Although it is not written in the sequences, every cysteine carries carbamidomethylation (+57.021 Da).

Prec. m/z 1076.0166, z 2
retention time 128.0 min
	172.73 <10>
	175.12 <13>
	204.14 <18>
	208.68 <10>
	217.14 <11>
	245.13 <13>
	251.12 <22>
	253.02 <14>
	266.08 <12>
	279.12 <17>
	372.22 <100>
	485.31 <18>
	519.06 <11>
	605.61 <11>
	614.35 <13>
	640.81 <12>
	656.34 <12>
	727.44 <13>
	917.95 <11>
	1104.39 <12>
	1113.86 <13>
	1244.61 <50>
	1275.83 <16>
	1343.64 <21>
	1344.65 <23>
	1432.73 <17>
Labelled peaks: 204.14 y2; 372.22 y4; 485.31 y5; 614.35 y6; 727.44 y7; 1244.61 y11; 279.12 b2; 251.12 a2
Candidate: FMVDSDIVGCNWIELPAGK (0.90)
Mods: only the fixed ones; Formula: C96H147N23O29S2; Theoretical neutral mass: 2150.0176 Da; Intensity explained: 51%; Bonds covered: 7 of 18; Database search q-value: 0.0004; Protein match: DNA polymerase (NEMVEDRAFT_v1g233970, A7RH52); Measured neutral mass: 2150.019 Da; Residues whose order the peaks leave open: F1-M2, V3-V8, G9-W12, P16-A17, G18-K19

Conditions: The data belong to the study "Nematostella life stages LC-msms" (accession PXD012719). The sample under study is from Nematostella vectensis. The peptides result from digestion with trypsin. Instrument used: Q Exactive. Fragmentation used: HCD.